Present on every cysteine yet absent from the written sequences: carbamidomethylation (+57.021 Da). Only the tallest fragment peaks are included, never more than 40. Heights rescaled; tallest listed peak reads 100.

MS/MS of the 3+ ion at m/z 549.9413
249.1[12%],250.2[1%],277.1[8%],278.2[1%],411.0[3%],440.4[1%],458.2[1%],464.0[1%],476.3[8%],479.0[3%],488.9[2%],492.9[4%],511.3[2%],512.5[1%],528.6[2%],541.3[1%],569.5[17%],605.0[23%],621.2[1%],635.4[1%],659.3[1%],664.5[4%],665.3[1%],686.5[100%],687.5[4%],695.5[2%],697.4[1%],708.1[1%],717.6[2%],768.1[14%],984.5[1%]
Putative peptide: IYYAWMRPGSFTR, high, 99%
Calculated mass: 1646.8028 Da; Precursor mass error: -0.4 ppm; Share of listed intensity explained: 88%; Backbone bonds with an ion: 7 of 12; Source protein: Small ribosomal subunit protein uS5 C-terminal domain-containing protein (Tb10.70.0530, Q38AX6); Position in protein: 28-40; Precursor neutral mass: 1646.802 Da; Stretches of unproven order: P8-R13
Ion assignments: a2 249.1 | b2 277.1 | y7(2+) 411.0 | b3 440.4 | y8(2+) 476.3 | b7(2+) 492.9 | b4 511.3 | y9(2+) 569.5 | y10(2+) 605.0 | y6 664.5 | y6 isotope 665.3 | y11(2+) 686.5 | b5 697.4 | y12(2+) 768.1 | b7 984.5

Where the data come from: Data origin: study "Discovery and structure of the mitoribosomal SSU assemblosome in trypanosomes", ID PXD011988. Derived from Trypanosoma brucei brucei TREU927. Experimental condition: strain: TREU927; material: affinity-purified mitoribosomal small subunit assembly intermediate. Digestion was done with trypsin. Acquired on LTQ Orbitrap Elite. Fragment masses are of low resolution, good to about 0.5 m/z.